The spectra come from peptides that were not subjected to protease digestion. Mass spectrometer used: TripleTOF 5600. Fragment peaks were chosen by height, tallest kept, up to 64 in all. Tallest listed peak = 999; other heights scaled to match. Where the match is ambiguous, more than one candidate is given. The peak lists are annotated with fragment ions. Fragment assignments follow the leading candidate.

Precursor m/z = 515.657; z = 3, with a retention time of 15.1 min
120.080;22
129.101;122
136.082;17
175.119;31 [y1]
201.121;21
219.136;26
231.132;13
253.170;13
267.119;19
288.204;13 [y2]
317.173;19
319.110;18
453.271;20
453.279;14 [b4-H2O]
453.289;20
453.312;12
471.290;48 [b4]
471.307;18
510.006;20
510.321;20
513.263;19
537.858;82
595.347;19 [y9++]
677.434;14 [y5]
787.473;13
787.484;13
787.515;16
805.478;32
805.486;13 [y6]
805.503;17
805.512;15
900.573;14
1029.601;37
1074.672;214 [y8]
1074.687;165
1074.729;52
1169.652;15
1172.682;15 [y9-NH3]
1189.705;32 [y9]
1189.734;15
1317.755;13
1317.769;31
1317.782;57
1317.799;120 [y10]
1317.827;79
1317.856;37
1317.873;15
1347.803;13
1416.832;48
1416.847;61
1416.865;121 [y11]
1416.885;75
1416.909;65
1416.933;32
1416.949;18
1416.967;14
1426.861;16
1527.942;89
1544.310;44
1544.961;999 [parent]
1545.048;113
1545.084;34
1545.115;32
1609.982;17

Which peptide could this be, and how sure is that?
1. KVKDLRQYLILR: 99%

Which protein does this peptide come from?
E3 ubiquitin-protein ligase RNF34 (RNF34, Q969K3), residues 119 to 130.